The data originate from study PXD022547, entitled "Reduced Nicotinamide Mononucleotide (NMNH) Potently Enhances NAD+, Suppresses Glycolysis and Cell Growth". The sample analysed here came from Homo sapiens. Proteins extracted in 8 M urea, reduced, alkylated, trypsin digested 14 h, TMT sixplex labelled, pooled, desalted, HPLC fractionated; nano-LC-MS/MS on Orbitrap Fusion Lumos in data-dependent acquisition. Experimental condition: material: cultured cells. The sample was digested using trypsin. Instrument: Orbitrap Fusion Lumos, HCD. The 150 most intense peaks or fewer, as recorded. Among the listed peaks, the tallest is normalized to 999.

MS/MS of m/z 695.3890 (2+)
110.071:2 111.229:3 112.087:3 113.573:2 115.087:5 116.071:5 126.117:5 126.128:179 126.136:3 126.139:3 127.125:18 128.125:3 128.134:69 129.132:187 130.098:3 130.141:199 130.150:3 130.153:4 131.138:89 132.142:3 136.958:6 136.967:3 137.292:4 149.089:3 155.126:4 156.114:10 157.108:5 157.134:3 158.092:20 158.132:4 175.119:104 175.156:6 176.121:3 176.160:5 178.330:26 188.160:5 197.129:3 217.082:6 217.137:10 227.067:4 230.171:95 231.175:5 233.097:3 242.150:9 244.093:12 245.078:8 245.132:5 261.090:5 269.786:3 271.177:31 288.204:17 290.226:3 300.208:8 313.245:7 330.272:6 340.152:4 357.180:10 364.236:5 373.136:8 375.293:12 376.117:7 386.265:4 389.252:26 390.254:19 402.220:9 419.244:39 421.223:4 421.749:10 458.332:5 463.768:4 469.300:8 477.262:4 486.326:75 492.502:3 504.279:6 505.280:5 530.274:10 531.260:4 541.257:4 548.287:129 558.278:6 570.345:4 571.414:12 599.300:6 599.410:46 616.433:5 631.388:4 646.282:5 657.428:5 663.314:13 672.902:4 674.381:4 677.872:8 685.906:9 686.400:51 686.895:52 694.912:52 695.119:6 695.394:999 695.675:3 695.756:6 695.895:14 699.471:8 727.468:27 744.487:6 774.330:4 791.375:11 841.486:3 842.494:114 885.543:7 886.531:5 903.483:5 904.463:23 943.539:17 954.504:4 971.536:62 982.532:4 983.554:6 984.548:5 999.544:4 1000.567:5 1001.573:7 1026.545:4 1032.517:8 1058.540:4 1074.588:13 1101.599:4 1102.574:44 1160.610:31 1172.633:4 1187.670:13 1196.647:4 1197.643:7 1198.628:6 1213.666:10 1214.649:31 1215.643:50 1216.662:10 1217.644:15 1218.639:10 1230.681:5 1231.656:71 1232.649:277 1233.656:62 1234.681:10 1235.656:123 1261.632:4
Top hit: (+229.16)-KQLQDEMLR
Estimated confidence: highly likely, 85%
Other contenders: K(+229.16)QLQDEMLR, less likely, 15%
Modifications: a TMT 6/10/11-plex tag on the N-terminus | Formula: C56[13C]4H105N16[15N]O18S | Precursor mass error: -1.0 ppm | Intensity explained: 70% | From protein: Prelamin-A/C (LMNA, P02545) | Stretches of unproven order: none
Labelled peaks, assuming the first:
y1 +R 175.119
y2 +L 288.204
y3 +M 419.244
y4 +E 548.287
y5 +D 663.314
y6 +Q 791.375
y7 +L 904.463
y8 +Q 1032.517
b2 +(+229.16)-KQ 486.326
b3 +L 599.410
b4 +Q 727.468
b4++ 364.236
b5 +D 842.494
b5++ 421.749
b6 +E 971.536
b7 +M 1102.574
y1-H2O 157.108
y1-NH3 158.092
y2-NH3 271.177
y3-NH3 402.220
y4-H2O 530.274
y4-NH3 531.260
y5-NH3 646.282
b2-NH3 469.300
b6-NH3 954.504
b6-H2O++ 477.262
b8-H2O 1197.643
b8-NH3 1198.628
a1 330.272
a2 458.332
a3 571.414
a4 699.471
a6 943.539
a7 1074.588
p++ 695.394
int. DE-CO 217.082
int. ML-CO 217.137
int. DE-H2O 227.067
int. EM-CO 233.097
int. QL 242.150
int. QD 244.093
int. DE 245.078
int. ML 245.132
int. EM 261.090
int. LQD 357.180
int. QDE 373.136
int. DEM 376.117
R-NH3 immonium 112.087
tag ion 230.171
reporter 126.117
reporter 126.128
reporter 126.136
reporter 127.125
reporter 128.125
reporter 128.134
reporter 129.132
reporter 130.141
reporter 131.138
reporter isotope 132.142
y1 isotope 176.121
tag ion isotope 231.175
p++ isotope 695.895